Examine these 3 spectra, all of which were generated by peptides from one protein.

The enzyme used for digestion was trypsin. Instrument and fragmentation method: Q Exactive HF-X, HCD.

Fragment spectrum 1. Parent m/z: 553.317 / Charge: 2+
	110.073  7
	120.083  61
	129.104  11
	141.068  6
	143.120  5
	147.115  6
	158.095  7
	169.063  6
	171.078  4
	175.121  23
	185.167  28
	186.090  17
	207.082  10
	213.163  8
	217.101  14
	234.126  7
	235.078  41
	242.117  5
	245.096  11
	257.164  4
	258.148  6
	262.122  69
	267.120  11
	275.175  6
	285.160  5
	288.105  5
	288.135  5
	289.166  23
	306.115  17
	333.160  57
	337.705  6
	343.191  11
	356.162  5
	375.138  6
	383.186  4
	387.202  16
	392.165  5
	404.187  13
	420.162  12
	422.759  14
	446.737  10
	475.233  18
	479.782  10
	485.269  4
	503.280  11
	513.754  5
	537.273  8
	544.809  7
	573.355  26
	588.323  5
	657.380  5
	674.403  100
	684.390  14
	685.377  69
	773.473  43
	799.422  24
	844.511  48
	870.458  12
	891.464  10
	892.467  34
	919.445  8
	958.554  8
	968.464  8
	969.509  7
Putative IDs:
#1 FNAVTGNVKR (confidence 0.99)
Fragment matches: 674.403 (y6), 262.122 (b2), 120.083 (Imm-F), 333.160 (b3), 844.511 (y8), 773.473 (y7), 573.355 (y5), 175.121 (y1), 186.090 (int NA), 422.759 (y8^2+), 245.096 (b2-NH3), 479.782 (y9^2+), 958.554 (y9), 158.095 (y1-NH3), 234.126 (a2), 544.809 (precursor-NH3^2+), 337.705 (y6^2+), 258.148 (int VTG), 285.160 (int NAV), 657.380 (y6-NH3)
Likely co-fragmented peptide: M[+15.9949]SANPIANGGR/2 at m/z 552.27, with 235.078 (b2), 289.166 (y3), 306.115 (b3), 420.162 (b4), 684.390 (y7)

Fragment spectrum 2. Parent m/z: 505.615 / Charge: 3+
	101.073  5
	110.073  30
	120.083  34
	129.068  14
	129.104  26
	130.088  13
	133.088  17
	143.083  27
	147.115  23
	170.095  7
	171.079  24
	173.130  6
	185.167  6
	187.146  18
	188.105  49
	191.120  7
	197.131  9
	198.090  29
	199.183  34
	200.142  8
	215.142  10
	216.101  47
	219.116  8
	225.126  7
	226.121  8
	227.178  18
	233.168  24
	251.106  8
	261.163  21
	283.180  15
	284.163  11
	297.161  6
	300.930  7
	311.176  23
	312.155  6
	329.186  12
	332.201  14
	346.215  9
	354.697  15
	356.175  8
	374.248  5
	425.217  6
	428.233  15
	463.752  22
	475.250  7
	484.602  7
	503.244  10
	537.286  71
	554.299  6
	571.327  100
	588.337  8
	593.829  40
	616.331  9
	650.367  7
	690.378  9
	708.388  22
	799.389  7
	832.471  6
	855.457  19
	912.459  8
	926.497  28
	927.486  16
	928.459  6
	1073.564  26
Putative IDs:
#1 NTIIFAFHPQAQK (confidence 0.99)
Fragment matches: 571.327 (y5), 537.286 (y9^2+), 188.105 (a2), 216.101 (b2), 593.829 (y10^2+), 199.183 (int II-CO), 120.083 (Imm-F), 110.073 (Imm-H), 198.090 (b2-H2O), 926.497 (y8), 1073.564 (y9), 129.104 (y1-H2O), 233.168 (int IF-CO), 311.176 (b3-H2O), 147.115 (y1), 708.388 (y6), 463.752 (y8^2+), 261.163 (int IF), 855.457 (y7), 187.146 (int TI-CO), 227.178 (int II), 927.486 (b8-NH3), 354.697 (y6^2+), 428.233 (y7^2+), 332.201 (int IFA), 130.088 (y1-NH3), 329.186 (b3), 503.244 (int FAFH), 215.142 (int TI), 346.215 (y3), 197.131 (int TI-H2O), 219.116 (int FA), 226.121 (int PQ), 356.175 (int AFH), 191.120 (int FA-CO), 650.367 (y11^2+), 554.299 (y5-NH3), 297.161 (int PQA), 425.217 (int PQAQ), 101.073 (Imm-Q), 374.248 (int IIF)

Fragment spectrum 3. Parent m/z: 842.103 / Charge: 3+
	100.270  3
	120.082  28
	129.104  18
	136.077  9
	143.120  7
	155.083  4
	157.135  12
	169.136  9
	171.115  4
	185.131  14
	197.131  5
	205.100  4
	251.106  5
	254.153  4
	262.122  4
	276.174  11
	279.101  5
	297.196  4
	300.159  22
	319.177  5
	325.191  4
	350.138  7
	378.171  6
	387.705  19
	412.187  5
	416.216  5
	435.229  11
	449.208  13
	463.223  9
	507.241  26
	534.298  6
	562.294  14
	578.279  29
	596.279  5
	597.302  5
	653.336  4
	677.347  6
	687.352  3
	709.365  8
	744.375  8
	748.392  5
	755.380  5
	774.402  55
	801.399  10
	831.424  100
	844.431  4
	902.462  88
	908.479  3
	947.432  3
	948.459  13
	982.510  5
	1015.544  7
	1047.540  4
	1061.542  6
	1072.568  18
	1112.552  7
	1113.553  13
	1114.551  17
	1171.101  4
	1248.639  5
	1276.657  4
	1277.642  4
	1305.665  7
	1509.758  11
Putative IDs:
#1 IADYVFKPNAEGFGIAGPVAGMSGR (confidence 0.99)
Fragment matches: 831.424 (y9), 902.462 (y10), 774.402 (y8), 578.279 (y6), 120.082 (Imm-F), 507.241 (y5), 300.159 (b3), 387.705 (y8^2+), 1072.568 (y12), 562.294 (b5), 185.131 (b2), 449.208 (int ADYV), 157.135 (a2), 435.229 (a4), 276.174 (int FK), 1509.758 (b14), 463.223 (b4), 169.136 (int PV-CO), 136.077 (Imm-Y), 709.365 (b6), 1305.665 (b12), 1015.544 (y11), 143.120 (int GI-CO), 350.138 (int ADY), 534.298 (a5), 378.171 (int DYV), 677.347 (y7), 412.187 (int PNAE), 416.216 (y9^2+), 197.131 (int PV), 755.380 (b14^2+), 251.106 (int DY-CO), 319.177 (y3), 1248.639 (b11), 279.101 (int DY), 325.191 (int AGPV), 262.122 (int GFG), 1276.657 (y14), 254.153 (int GPV), 155.083 (int GP), 171.115 (int GI), 844.431 (y18^2+), 653.336 (b12^2+), 205.100 (int GF), 908.479 (y19^2+)

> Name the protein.
Aldehyde-alcohol dehydrogenase (adhE, A0AB35G039, Leuconostoc gelidum).

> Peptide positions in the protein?
NTIIFAFHPQAQK (153-165), IADYVFKPNAEGFGIAGPVAGMSGR (303-327), FNAVTGNVKR (791-800).

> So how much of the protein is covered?
Residues covered: 48; residues in the protein: 900; coverage: 5%.